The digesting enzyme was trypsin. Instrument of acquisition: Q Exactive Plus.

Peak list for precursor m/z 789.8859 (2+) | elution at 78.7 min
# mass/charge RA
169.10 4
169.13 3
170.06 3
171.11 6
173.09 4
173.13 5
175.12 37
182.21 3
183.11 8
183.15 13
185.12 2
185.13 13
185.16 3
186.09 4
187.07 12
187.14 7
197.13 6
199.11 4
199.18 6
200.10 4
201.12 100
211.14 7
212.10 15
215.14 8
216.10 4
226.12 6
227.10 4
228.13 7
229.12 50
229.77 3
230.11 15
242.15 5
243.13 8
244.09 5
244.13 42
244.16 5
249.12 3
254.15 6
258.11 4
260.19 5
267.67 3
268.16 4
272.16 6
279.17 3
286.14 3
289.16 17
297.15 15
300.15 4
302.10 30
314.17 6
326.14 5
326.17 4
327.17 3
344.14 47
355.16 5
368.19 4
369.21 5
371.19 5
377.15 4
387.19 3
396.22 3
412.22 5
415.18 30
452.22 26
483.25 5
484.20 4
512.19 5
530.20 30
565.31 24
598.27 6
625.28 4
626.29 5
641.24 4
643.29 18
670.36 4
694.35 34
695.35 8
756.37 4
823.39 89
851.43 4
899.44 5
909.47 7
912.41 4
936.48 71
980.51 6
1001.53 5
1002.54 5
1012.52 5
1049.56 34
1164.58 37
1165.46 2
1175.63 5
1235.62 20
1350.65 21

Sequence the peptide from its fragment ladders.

The 2+ precursor at m/z 789.8859 corresponds to a neutral mass of 1577.757 Da.

y series | from C-terminus | start H2O + H+ (19.018):
y1 175.12: +156.10 = R
y2 289.16: +114.04 = N
y3 452.22: +163.06 = Y
y4 565.31: +113.09 = L/I
y5 694.35: +129.04 = E
y6 823.39: +129.04 = E
y7 936.48: +113.09 = L/I
y8 1049.56: +113.08 = L/I
y9 1164.58: +115.02 = D
y10 1235.62: +71.04 = A
y11 1350.65: +115.03 = D
MH+ exceeds the last y ion by 228.11, corresponding to a gap that may be D + L/I, or E + V (this step gives no order)

The b-ion series, read from the N-terminus, with a start of 1.007 (one proton):
b2 229.12: +228.11 = a gap that may be D + L/I, or E + V, or M + P (this step gives no order)
b3 344.14: +115.02 = D
b4 415.18: +71.04 = A
b5 530.20: +115.02 = D
b6 643.29: +113.09 = L/I
b7 756.37: +113.08 = L/I

What the steps support is <228.11>DADLLEELYNR; they leave the rest open. Each L may be isoleucine.

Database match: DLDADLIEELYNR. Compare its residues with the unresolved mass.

DL weighs 228.111, for the gap of 228.11.
Calculated mass 1577.757 Da; observed 1577.757 Da.

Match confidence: 99%
Peak annotations:
201.12,a2
823.39,y6
936.48,y7
229.12,b2
344.14,b3
175.12,y1
1164.58,y9
1049.56,y8
694.35,y5
302.10,internal-DAD
415.18,b4
530.20,b5
452.22,y3
565.31,y4
1350.65,y11
1235.62,y10
643.29,b6
289.16,y2
187.07,internal-DA
243.13,internal-IE
215.14,internal-IE-CO
326.14,b3-H2O
512.19,b5-H2O
756.37,b7
625.28,b6-H2O
300.15,internal-LDA
387.19,a4